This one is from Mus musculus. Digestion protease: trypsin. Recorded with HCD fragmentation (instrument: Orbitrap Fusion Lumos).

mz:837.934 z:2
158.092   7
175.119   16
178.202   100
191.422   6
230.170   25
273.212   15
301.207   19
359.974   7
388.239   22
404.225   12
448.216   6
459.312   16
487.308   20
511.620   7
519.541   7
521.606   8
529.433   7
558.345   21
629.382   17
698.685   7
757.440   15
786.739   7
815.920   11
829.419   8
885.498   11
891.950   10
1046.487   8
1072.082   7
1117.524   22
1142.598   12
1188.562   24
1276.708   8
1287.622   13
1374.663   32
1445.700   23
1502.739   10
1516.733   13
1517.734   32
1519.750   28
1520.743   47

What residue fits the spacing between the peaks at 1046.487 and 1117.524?
The step is 71.037; alanine (A) has residue mass 71.037 and matches it.

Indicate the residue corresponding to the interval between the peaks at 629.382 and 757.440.
gap=128.058; residue=glutamine (Q); residue mass=128.059

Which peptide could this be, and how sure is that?
(tmt)-ASVAAQQQEETQR
Estimated confidence: confident

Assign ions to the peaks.
y1-NH3 (158.092), y1 (175.119), tag ion (230.170), a1 (273.212), b1 (301.207), b2 (388.239), y3 (404.225), a3 (459.312), b3 (487.308), b4 (558.345), b5 (629.382), b6 (757.440), p-NH3(2+) (829.419), b7 (885.498), y8 (1046.487), y9 (1117.524), b9 (1142.598), y10 (1188.562), y11 (1287.622), y12 (1374.663)

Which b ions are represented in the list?
b1, b2, b3, b4, b5, b6, b7 and b9.

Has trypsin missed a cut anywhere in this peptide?
Zero missed sites.